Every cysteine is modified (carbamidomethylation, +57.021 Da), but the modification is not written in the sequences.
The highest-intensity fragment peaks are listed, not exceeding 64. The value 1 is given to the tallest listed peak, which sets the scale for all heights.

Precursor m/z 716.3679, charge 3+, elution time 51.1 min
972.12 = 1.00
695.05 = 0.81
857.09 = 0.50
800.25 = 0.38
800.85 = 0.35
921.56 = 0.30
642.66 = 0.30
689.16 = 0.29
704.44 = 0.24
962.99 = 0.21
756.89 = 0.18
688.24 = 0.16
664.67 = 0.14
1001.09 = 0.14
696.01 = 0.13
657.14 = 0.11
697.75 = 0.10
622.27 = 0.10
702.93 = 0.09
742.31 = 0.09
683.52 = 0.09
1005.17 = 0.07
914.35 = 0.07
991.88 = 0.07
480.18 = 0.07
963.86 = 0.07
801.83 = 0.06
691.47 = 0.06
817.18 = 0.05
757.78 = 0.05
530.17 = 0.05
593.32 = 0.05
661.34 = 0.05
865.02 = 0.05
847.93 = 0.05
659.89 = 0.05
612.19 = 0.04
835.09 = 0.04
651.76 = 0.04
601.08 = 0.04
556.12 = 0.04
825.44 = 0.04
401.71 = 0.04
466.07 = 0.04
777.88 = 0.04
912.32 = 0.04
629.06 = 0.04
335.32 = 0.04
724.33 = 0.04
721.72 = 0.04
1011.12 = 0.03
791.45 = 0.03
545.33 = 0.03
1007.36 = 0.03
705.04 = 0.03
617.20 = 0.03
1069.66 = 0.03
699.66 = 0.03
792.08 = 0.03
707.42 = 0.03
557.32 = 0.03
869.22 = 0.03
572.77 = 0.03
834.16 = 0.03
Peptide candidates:
1. GM(+15.99)TELSAEERLLHAIFGEK (99%)
Formula: C93H151N25O31S; Backbone bonds with an ion: 12 of 18; Protein: DNA-directed RNA polymerase subunit beta (rpoB, A0A2T5IJE2); Residues: 846-864; Organism: Trichococcus patagoniensis
Annotation: y17++ 972.12, y15++ 857.09, y14++ 800.25, y16++ 921.56, y17-H2O++ 962.99, y13++ 756.89, b7-H2O 688.24, b18++ 1001.09, y11++ 657.14, y18+++ 697.75, b13++ 742.31, y8 914.35, y4 480.18, b5-H2O 530.17, y5 593.32, b14++ 777.88

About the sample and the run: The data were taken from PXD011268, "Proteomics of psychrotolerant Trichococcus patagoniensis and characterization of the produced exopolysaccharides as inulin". The sample was taken from Trichococcus patagoniensis. Experimental condition: strain: DSM 18806T; material: cells; treatment: growth at 0 °C; extract: French press lysate, in-gel tryptic digest; fraction: gel slice b. Cleavage enzyme: trypsin. Instrument: LTQ Orbitrap (fragmentation by CID). Fragment m/z values are accurate only to about 0.5.